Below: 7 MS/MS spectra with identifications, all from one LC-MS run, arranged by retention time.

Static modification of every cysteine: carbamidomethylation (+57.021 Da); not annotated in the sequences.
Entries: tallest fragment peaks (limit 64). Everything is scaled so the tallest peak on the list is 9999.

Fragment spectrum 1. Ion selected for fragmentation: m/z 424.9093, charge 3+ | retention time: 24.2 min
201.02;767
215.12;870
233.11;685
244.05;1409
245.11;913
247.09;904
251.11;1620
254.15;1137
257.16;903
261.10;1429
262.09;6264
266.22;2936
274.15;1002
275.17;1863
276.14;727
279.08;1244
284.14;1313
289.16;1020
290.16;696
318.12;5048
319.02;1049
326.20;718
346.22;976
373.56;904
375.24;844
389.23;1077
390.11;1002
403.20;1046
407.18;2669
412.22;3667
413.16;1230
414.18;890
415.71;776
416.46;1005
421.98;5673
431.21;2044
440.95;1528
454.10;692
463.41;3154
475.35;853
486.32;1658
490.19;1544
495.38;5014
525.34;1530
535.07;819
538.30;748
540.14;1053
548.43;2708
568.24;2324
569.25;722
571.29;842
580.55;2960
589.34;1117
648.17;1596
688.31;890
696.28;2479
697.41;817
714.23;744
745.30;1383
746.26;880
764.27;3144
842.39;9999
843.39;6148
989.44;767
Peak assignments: 257.16 = y2-H2O; 275.17 = y2; 284.14 = b3; 403.20 = a4; 412.22 = y3; 421.98 = y7²⁺; 431.21 = b4; 495.38 = y8²⁺; 525.34 = y4; 580.55 = y10²⁺; 688.31 = y5; 745.30 = y6; 842.39 = y7; 843.39 = y7 isotope; 989.44 = y8
Putative peptide: IGIM(+15.99)PGYIHKK, probability 99%
Bonds covered: 8 of 10
Protein match: Succinate--CoA ligase [ADP-forming] subunit alpha (sucD, P80865)
Precursor neutral mass: 1271.706 Da

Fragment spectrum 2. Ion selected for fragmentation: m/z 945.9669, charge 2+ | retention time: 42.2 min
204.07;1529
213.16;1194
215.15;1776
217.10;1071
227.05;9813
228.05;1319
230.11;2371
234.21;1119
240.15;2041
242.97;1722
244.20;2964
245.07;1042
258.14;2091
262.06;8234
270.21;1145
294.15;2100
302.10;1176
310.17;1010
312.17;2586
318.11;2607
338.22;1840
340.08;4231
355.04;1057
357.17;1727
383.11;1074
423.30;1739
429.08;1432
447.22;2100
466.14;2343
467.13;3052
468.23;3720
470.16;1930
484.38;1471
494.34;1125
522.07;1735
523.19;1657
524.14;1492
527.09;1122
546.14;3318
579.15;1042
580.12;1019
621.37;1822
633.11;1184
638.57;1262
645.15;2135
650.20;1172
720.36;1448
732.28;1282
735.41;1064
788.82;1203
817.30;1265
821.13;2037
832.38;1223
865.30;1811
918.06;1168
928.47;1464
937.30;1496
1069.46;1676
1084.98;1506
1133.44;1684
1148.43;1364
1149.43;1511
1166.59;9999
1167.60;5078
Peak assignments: 204.07 = y2; 230.11 = a2; 240.15 = b2-H2O; 258.14 = b2; 318.11 = y3; 338.22 = b3-NH3; 355.04 = b3; 429.08 = y4-H2O; 447.22 = y4; 466.14 = b4-H2O; 467.13 = b4-NH3; 546.14 = y5; 579.15 = b5-H2O; 645.15 = y6; 865.30 = y8; 1069.46 = y10; 1166.59 = y11; 1167.60 = y11 isotope
Putative peptide: QEPEIQPGFGYVVENGK, probability 99%
Bonds covered: 10 of 16
Protein match: ESX secretion system protein YukB (yukB, C0SPA7)
Precursor neutral mass: 1889.919 Da

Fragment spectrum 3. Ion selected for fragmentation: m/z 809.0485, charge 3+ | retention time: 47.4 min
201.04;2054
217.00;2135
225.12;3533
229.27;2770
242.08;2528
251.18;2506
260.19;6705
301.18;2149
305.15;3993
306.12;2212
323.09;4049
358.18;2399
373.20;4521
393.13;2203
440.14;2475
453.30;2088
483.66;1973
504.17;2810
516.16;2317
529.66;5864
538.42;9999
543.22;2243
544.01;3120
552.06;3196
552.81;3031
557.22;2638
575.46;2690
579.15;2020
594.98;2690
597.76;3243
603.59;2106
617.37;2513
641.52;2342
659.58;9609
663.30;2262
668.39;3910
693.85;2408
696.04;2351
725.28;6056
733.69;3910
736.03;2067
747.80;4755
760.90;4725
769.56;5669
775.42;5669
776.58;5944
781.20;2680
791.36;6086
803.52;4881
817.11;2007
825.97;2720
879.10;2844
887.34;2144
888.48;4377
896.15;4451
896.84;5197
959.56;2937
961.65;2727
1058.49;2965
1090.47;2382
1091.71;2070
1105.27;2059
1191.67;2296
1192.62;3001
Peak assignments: 242.08 = y2-H2O; 260.19 = y2; 323.09 = b3; 373.20 = y3; 393.13 = b4-NH3; 440.14 = b8²⁺; 483.66 = b9²⁺; 504.17 = y4; 552.06 = b10²⁺ or b5-H2O; 603.59 = b17³⁺; 617.37 = y5; 641.52 = b18³⁺; 668.39 = b12²⁺; 733.69 = b13²⁺; 769.56 = b14²⁺; 775.42 = y7; 825.97 = b15²⁺; 888.48 = y8; 959.56 = y9; 961.65 = b18²⁺; 1090.47 = y10; 1191.67 = y11
Putative peptide: ANHSCGHDSHMTMALGTLMLLK, probability 99%
Bonds covered: 12 of 21
Protein match: Amidohydrolase AmhX (amhX, P54983)
Precursor neutral mass: 2424.124 Da

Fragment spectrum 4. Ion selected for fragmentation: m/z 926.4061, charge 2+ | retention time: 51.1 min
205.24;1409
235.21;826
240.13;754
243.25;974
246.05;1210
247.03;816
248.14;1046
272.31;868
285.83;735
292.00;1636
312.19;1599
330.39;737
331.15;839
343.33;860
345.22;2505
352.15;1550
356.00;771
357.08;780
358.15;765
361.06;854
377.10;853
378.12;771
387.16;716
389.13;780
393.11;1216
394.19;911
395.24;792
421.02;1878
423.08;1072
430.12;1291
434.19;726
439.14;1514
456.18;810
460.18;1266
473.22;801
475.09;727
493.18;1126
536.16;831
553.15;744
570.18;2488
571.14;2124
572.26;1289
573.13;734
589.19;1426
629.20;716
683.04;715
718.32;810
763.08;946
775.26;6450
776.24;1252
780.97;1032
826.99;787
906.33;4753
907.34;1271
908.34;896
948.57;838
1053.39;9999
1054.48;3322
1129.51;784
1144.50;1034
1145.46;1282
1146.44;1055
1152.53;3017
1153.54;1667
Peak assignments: 246.05 = y2; 345.22 = y3; 352.15 = b3; 439.14 = b4; 460.18 = y4; 589.19 = y5; 718.32 = y6; 775.26 = y7; 776.24 = y7 isotope; 906.33 = y8; 907.34 = y8 isotope; 1053.39 = y9; 1054.48 = y9 isotope; 1152.53 = y10; 1153.54 = y10 isotope
Putative peptide: FGFSCTVFMGEEDVAR, probability 99%
Bonds covered: 11 of 15
Protein match: Tryptophan synthase beta chain (trpB, P07600)
Precursor neutral mass: 1850.798 Da

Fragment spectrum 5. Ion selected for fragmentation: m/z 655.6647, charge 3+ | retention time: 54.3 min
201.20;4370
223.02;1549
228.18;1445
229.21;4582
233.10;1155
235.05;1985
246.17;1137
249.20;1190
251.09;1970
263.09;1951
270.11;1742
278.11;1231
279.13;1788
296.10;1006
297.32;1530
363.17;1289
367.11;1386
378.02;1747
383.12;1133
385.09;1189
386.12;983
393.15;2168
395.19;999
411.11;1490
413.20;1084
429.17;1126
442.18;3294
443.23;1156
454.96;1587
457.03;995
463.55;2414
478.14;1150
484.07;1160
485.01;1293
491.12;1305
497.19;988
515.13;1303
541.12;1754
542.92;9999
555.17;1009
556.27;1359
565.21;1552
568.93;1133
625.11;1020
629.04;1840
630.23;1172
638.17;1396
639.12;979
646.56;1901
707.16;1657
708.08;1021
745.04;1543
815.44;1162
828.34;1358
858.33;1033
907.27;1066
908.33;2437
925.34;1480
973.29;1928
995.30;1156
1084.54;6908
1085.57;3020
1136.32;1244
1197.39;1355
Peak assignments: 201.20 = a2; 229.21 = b2; 491.12 = b4; 542.92 = y10²⁺; 565.21 = y5; 815.44 = y7; 1084.54 = y10; 1085.57 = y10 isotope
Putative peptide: LDFDYGGIPGDLHFGLTK, probability 90%
Bonds covered: 5 of 17
Protein match: Putative metal-sulfur cluster biosynthesis proteins YuaD (yuaD, O32079)
Precursor neutral mass: 1963.972 Da

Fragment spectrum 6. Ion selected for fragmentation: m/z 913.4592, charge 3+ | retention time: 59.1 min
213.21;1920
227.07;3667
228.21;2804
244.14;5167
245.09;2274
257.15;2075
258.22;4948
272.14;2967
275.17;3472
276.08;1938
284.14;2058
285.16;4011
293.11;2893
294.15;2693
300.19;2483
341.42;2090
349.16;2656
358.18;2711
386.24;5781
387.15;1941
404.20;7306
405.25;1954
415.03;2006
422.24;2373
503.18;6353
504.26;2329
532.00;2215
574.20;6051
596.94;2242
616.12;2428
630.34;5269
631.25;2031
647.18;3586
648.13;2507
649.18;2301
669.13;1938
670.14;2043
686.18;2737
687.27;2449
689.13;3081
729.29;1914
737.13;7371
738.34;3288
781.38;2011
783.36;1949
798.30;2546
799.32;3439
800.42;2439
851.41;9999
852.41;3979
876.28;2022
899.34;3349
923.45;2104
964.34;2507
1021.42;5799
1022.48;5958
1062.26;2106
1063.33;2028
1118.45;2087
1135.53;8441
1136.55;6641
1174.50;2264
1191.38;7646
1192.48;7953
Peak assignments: 213.21 = b2; 257.15 = y2-H2O; 275.17 = y2; 404.20 = y3; 405.25 = y3 isotope; 503.18 = y4; 504.26 = y4 isotope; 574.20 = y5; 689.13 = b13²⁺; 737.13 = y6; 851.41 = y7; 852.41 = y7 isotope; 899.34 = b10; 964.34 = y8; 1021.42 = y9; 1062.26 = b11; 1118.45 = b21²⁺ or y10-NH3; 1135.53 = y10; 1136.55 = y10 isotope; 1191.38 = b12
Putative peptide: VLGGENGSGQYEWIINGINYAVEQK, probability 90%
Bonds covered: 14 of 24
Protein match: Major intracellular serine protease (isp, P11018)
Precursor neutral mass: 2737.356 Da

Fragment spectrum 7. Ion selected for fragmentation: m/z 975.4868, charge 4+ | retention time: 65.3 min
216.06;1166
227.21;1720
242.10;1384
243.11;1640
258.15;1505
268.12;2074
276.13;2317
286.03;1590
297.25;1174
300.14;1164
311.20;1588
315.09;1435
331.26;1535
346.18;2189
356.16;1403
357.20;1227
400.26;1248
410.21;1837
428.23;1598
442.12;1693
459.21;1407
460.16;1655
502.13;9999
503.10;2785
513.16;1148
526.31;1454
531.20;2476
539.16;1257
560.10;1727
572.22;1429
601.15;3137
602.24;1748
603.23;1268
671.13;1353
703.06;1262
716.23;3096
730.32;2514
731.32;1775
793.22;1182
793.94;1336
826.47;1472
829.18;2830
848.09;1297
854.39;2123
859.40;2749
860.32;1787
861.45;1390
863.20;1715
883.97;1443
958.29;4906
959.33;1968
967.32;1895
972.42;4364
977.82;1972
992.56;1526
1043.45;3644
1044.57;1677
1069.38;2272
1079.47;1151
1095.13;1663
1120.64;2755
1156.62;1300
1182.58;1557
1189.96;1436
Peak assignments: 276.13 = y2; 315.09 = b4; 428.23 = b5; 502.13 = y4; 503.10 = y4 isotope; 601.15 = y5; 703.06 = b8; 716.23 = y6; 829.18 = y7; 958.29 = y8; 959.33 = y8 isotope
Putative peptide: AGVSLMGSPNYVELFQQQIDHIQSQGIEIDVPEEK, probability 90%
Bonds covered: 9 of 34
Protein match: Putative esterase YitV (yitV, P70948)
Precursor neutral mass: 3897.918 Da

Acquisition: The sample analysed here came from Bacillus subtilis subsp. subtilis NCIB 3610 = ATCC 6051 = DSM 10. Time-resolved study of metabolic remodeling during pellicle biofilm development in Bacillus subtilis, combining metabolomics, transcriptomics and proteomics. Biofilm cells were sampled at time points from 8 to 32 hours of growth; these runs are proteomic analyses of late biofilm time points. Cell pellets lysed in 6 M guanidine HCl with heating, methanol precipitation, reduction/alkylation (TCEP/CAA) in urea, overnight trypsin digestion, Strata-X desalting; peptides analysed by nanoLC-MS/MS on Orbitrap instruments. Sample details: strain: NCIB 3610; material: pellicle biofilm cells; time: 32 h. The proteins had been digested by trypsin. The peptide ions were fragmented by HCD. Fragments were measured at unit resolution, so match them within 0.5 m/z.